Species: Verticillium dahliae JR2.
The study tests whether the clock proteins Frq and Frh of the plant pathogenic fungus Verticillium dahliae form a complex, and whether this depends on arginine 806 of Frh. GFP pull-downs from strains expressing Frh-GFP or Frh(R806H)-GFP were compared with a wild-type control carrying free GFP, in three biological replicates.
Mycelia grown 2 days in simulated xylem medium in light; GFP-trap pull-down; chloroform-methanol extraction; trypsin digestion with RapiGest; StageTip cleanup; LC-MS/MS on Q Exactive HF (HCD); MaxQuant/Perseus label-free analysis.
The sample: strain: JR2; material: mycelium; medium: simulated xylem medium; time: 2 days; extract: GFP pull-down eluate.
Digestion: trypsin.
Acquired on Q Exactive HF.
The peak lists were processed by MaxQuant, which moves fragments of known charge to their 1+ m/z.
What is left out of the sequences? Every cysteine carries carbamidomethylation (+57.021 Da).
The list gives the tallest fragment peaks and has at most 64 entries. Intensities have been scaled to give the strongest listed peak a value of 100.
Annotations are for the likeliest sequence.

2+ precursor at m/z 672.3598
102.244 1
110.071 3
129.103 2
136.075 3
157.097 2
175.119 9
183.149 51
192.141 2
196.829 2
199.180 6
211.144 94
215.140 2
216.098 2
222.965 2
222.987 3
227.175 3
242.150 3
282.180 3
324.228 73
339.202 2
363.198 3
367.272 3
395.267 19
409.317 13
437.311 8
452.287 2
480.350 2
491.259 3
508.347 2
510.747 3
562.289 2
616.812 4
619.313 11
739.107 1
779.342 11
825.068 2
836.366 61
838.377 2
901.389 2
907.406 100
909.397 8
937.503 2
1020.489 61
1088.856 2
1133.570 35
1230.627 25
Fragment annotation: 175.119 y1 +R | 363.198 y3 +ST | 491.259 y4 +Q | 562.289 y5 +A | 619.313 y6 +G | 779.342 y7 +C | 836.366 y8 +G | 907.406 y9 +A | 1020.489 y10 +I | 510.747 y10++ | 1133.570 y11 +L | 1230.627 y12 +P | 211.144 b2 +IP | 324.228 b3 +L | 437.311 b4 +I | 508.347 b5 +A | 183.149 a2 | 409.317 a4 | 480.350 a5 | 199.180 internal LI-CO | 216.098 internal QS | 227.175 internal LI | 242.150 internal IAG | 395.267 internal PLIA | 452.287 internal PLIAG
Putative IDs:
1. IPLIAGCGAQSTR (near certain)
Modified residues: only the fixed ones
Formula: C56H98N18O18S
Monoisotopic mass: 1342.7027 Da
Intensity explained: 92%
Bond coverage: 11 of 12
Source protein: Uncharacterized protein (VDGE_10512, A0A2J8DII6)
Protein's organism: Verticillium dahliae
Measured neutral mass: 1342.705 Da
Order taken from the database: S11-T12